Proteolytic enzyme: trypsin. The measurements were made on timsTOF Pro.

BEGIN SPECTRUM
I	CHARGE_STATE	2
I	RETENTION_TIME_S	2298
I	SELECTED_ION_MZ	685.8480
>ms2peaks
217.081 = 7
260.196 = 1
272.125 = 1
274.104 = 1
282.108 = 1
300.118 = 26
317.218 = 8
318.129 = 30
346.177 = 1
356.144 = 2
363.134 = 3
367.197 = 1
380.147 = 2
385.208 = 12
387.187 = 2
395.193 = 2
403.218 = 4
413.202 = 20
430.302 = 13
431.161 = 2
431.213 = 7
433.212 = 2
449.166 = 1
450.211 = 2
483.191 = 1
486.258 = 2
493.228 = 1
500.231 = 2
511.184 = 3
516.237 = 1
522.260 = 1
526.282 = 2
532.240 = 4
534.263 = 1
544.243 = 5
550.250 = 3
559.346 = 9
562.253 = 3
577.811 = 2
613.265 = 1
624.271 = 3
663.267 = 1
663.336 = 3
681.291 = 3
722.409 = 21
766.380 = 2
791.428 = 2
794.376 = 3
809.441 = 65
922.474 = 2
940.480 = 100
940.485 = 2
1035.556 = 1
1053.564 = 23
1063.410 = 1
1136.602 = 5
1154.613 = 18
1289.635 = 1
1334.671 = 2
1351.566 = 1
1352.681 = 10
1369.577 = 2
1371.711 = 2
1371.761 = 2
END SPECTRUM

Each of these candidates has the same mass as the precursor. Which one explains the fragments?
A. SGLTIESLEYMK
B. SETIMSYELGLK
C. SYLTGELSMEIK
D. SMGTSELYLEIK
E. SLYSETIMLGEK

B: SETIMSYELGLK. The counts of b and y ions that match are 1 for A, 14 for B, 2 for C, 1 for D and 1 for E.

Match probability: 99%
Marked peaks:
b2	217.081
y2	260.196
b3-H2O	300.118
y3	317.218
b3	318.129
internal TIM	346.177
internal SYE	380.147
a4	403.218
b4-H2O	413.202
y4	430.302
b4	431.213
internal TIMS	433.212
internal SYEL	493.228
internal MSYE	511.184
b5-H2O	544.243
y5	559.346
b5	562.253
y10++	577.811
y6	722.409
y7-H2O	791.428
y7	809.441
y8-H2O	922.474
y8	940.480
y9-H2O	1035.556
y9	1053.564
y10-H2O	1136.602
y10	1154.613